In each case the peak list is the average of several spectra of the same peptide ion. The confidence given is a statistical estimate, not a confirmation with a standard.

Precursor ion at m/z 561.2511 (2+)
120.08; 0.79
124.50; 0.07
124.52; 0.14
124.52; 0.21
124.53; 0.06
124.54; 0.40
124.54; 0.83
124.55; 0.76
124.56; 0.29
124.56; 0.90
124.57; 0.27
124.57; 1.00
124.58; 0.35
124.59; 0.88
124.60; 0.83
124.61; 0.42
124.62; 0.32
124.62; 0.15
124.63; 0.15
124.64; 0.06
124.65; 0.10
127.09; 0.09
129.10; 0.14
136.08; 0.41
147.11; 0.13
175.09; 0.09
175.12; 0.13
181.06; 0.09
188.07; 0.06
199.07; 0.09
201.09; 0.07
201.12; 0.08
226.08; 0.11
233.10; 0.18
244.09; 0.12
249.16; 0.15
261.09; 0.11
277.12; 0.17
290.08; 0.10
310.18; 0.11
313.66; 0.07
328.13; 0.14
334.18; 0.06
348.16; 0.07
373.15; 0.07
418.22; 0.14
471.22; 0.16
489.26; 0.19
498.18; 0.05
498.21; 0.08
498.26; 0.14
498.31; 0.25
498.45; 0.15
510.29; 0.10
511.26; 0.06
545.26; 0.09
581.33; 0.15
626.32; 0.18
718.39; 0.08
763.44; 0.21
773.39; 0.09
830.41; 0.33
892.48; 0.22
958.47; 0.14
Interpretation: MES(+79.97)LASLYK
Chance of being right: 0.90
Molecular formula: C46H77N10O18PS | Calculated mass: 1120.4876 Da | Intensity explained: 12% | Protein's organism: Escherichia coli
Identified fragments: y1 (147.11); y2 (310.18); y4 (510.29); y5 (581.33); b2 (261.09); y1-H2O (129.10); y7-H3PO4 (763.44); y8-H3PO4 (892.48); a2 (233.10); Y immonium (136.08)

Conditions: The origin of the sample is Escherichia coli. The peptide ions were fragmented by HCD.